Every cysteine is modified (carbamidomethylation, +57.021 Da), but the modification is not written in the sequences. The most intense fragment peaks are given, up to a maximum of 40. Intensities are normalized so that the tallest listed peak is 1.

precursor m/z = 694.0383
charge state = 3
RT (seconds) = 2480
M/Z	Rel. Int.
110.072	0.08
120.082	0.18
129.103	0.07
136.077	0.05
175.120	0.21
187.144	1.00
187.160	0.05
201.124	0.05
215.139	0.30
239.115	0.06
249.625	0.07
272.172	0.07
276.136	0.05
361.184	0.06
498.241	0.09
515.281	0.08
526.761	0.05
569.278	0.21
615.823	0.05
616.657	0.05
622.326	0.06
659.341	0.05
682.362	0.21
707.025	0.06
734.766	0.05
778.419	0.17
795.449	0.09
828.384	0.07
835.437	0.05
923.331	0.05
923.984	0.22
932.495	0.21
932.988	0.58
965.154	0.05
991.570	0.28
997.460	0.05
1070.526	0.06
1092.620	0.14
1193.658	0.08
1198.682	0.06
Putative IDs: {"TITGFQTHTTPVLLAHGER selected as M+1": "90%"}
Elemental formula: C92H147N27O28; Monoisotopic mass: 2078.0909 Da; Share of listed intensity explained: 77%; Backbone bonds with an ion: 10 of 18; Protein's organism: Homo sapiens; Neutral mass: 2079.093 Da (M+1 peak)
Explained peaks: 175.120 y1; 361.184 y3; 498.241 y4; 249.625 y4^2; 569.278 y5; 682.362 y6; 795.449 y7; 991.570 y9; 1092.620 y10; 1193.658 y11; 932.988 y17^2; 622.326 y17^3; 215.139 b2; 276.136 y5-H2O^2; 778.419 y7-NH3; 923.984 y17-H2O^2; 1070.526 b10-H2O; 187.144 a2; 239.115 internal TH; 110.072 immonium H; 120.082 immonium F

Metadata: This sample is of Homo sapiens origin. Proteolysis was carried out with trypsin. For these spectra the fragmentation method was HCD.